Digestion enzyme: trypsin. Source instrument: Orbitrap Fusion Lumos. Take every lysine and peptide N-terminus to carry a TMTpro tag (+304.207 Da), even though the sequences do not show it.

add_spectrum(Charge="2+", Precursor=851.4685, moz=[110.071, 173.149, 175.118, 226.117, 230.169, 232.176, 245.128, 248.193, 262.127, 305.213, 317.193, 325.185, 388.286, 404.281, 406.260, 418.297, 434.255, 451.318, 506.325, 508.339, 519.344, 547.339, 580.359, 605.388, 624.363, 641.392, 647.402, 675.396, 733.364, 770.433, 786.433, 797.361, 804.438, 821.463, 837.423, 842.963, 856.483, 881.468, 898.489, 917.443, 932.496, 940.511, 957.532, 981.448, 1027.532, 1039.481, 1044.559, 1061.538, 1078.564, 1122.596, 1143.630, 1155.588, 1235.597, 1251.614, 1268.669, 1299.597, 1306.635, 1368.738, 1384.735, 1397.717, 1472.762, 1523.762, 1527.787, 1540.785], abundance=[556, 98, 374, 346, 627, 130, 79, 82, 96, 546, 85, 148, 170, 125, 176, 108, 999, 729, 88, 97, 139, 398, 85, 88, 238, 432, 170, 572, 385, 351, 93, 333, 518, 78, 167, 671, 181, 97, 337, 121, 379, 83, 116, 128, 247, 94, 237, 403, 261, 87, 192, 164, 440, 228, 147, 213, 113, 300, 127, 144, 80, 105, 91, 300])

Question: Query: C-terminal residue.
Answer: Lysine [K].

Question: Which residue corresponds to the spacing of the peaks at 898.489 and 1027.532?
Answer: For a gap of 129.043, the match is glutamate (E), with residue mass 129.043.

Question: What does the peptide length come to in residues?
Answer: A total of 8 residues.

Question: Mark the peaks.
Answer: 451.318 [y_1]; 641.392 [y_2]; 770.433 [y_3]; 898.489 [y_4]; 1027.532 [y_5]; 1155.588 [y_6]; 1268.669 [y_7]; 434.255 [b_1]; 547.339 [b_2]; 675.396 [b_3]; 804.438 [b_4]; 932.496 [b_5]; 1061.538 [b_6]; 1251.614 [b_7]; 624.363 [y_2-NH3]; 881.468 [y_4-NH3]; 786.433 [b_4-H2O]; 406.260 [a_1]; 519.344 [a_2]; 647.402 [a_3]; 305.213 [cleaved tag]

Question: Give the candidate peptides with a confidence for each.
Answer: {"ELQEQEW[+3.9949]K": "90%"}

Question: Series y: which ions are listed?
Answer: y1, y2, y3, y4, y5, y6 and y7.

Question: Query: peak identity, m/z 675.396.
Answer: m/z 675.396 is labelled b_3, which refers to the first 3 residues (ELQ), charge 1+.

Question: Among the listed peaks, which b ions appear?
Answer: b1, b2, b3, b4, b5, b6 and b7.

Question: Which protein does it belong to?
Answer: Intersectin-2 (Itsn2, Q9Z0R6), residues 411 to 418; number of other genes with the same peptide: 1.